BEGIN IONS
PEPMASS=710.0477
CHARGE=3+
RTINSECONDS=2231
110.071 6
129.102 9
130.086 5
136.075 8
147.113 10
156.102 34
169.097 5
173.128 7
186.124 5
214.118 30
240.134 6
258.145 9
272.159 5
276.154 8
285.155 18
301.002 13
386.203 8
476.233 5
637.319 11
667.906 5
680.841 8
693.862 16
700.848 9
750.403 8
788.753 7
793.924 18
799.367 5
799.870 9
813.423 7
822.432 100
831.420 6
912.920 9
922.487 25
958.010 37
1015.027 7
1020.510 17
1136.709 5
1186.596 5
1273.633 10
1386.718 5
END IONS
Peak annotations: 147.113 [y1 +K], 276.154 [y2 +E], 1186.596 [y10], 1273.633 [y11 +S], 637.319 [y11^2+], 1386.718 [y12 +I], 693.862 [y12^2+], 750.403 [y13^2+ +I], 793.924 [y14^2+ +S], 822.432 [y15^2+ +G], 922.487 [y16^2+ +K[Lactyl]], 958.010 [y17^2+ +A], 1015.027 [y18^2+ +N], 214.118 [b2 +VN], 285.155 [b3 +A], 129.102 [y1-H2O], 130.086 [y1-NH3], 258.145 [y2-H2O], 813.423 [y15-H2O^2+], 186.124 [a2], 272.159 [internal AK[Lactyl]], 386.203 [internal NAK[Lactyl]]
What it could be:
1. VNAK[Lactyl]GSIISESQRPEALEK, fairly confident, 90%
Modified residues: lactylation on K4
Monoisotopic mass: 2127.1172 Da
Mass error: +1.9 ppm
Intensity explained: 69%
Protein: Titin (LOC113211101, A0A9C6U6V3)
Residues: 2349-2367
Residues the ladder does not order: E10-L17

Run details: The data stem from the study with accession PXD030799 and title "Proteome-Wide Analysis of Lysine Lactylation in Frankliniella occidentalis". This one is from Frankliniella sp. BIOUG14947-G11. Survey of lysine lactylation across the proteome of the western flower thrips, a vector of plant viruses. Whole thrips proteins were digested and lactylated peptides were enriched with an anti-lactyllysine antibody; there are no experimental groups. Recorded for this sample: material: whole insect; extract: anti-lactyllysine immunoaffinity enrichment. The protease here was trypsin. Acquisition details: instrument Q Exactive HF, fragmentation HCD.